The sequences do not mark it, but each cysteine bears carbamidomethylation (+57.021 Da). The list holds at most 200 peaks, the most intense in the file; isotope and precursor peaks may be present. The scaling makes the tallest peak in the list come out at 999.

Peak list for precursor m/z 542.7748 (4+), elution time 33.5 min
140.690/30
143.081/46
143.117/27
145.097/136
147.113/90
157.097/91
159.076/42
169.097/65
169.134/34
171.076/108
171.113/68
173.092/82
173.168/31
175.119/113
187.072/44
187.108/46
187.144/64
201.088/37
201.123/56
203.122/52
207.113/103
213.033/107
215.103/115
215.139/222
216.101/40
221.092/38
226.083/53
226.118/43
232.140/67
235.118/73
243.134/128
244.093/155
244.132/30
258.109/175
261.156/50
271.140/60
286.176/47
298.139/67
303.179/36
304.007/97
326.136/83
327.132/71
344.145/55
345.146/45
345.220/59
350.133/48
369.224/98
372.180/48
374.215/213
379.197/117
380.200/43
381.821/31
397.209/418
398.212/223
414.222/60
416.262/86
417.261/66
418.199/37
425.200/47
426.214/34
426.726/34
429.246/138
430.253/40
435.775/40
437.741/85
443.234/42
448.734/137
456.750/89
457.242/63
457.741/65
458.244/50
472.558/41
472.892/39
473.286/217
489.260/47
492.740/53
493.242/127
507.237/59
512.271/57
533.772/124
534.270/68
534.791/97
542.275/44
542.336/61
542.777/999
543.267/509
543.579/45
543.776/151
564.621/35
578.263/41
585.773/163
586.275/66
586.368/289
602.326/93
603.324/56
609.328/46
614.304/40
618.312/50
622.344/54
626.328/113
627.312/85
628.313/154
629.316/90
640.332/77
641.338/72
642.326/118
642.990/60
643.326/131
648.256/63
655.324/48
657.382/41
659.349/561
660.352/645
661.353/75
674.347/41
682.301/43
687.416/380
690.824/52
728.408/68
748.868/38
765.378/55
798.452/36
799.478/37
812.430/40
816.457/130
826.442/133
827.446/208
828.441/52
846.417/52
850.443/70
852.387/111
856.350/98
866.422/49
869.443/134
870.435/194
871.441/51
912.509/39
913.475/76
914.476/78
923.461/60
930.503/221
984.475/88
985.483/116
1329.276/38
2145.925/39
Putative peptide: IEPHHTAVLGEGDSVHVENK
Confidence: 0.90
Modified residues: none; Elemental formula: C93H146N28O32; Calculated mass: 2167.0658 Da; Error: +2.0 ppm; Matched intensity: 16%
Peak identities: 147.11 -> y1, 261.16 -> y2, 489.26 -> y4, 626.33 -> y5, 812.43 -> y7, 984.48 -> y9, 492.74 -> y9^2+, 585.77 -> y11^2+, 642.33 -> y12^2+, 846.42 -> y16^2+, 564.62 -> y16^3+, 243.13 -> b2, 614.30 -> b5, 443.23 -> b8^2+, 244.13 -> y2-NH3, 215.14 -> a2, 542.78 -> precursor^4+, 586.28 -> y11^2+ isotope

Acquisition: Species of origin: Bos taurus. Sample details: material: hypothalamic arcuate nucleus. Enzymatic digestion was performed using trypsin. Spectra from Q Exactive HF, fragmentation method HCD.